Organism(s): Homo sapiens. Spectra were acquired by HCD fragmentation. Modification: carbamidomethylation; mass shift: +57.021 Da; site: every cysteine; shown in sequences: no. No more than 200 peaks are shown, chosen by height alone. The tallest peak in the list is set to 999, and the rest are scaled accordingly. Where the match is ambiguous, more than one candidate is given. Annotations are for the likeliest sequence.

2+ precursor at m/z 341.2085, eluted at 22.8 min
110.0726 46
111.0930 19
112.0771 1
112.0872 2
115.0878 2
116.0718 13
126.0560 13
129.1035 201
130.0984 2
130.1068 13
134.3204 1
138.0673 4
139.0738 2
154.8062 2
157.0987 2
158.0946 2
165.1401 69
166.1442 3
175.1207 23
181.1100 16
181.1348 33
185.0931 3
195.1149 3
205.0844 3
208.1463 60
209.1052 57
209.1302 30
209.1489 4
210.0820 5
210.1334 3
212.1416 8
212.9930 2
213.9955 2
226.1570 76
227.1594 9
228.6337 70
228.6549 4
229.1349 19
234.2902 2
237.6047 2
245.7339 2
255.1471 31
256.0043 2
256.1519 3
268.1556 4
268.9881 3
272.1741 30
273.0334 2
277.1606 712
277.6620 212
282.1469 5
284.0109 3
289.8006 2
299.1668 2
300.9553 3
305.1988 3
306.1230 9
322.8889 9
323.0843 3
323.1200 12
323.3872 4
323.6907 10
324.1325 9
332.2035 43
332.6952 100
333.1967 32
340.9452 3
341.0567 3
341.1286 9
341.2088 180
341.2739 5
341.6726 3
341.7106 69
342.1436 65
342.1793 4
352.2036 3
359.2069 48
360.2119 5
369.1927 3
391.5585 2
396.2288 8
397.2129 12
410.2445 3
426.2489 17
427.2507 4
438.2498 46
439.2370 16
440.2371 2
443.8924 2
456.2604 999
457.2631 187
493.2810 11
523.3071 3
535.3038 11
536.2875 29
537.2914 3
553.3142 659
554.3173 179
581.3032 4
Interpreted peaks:
  175.1207 y1 +R
  272.1741 y2 +P
  359.2069 y3 +S
  456.2604 y4 +P
  228.6337 y4^2
  553.3142 y5 +P
  277.1606 y5^2
  226.1570 b2 +KP
  410.2445 b4 +PS
  158.0946 y1-NH3
  255.1471 y2-NH3
  438.2498 y4-H2O
  439.2370 y4-NH3
  535.3038 y5-H2O
  536.2875 y5-NH3
  268.1556 y5-H2O^2
  208.1463 b2-H2O
  209.1302 b2-NH3
  305.1988 b3-H2O
  332.2035 prec-H2O^2
  332.6952 prec-NH3^2
  341.2088 prec^2
  157.0987 int PS-CO
  185.0931 int PS
  195.1149 int PP
  282.1469 int PPS
  112.0872 imm. R-NH3
  209.1489 b2-H2O 13C
  210.1334 b2-NH3 13C
  227.1594 b2 13C
  229.1349 y4^2 13C
  256.1519 y2-NH3 13C
  277.6620 y5^2 13C
  333.1967 prec-NH3^2 13C
  341.7106 prec^2 13C
  360.2119 y3 13C
  440.2371 y4-NH3 13C
  457.2631 y4 13C
  537.2914 y5-NH3 13C
  554.3173 y5 13C
Rank 1: KPPSPR (confident)
PTMs: none
Theoretical neutral mass: 680.3970 Da
Mass error: +8.0 ppm
Share of listed intensity explained: 84%
Backbone bonds with an ion: 5 of 5
Residues whose order the peaks leave open: none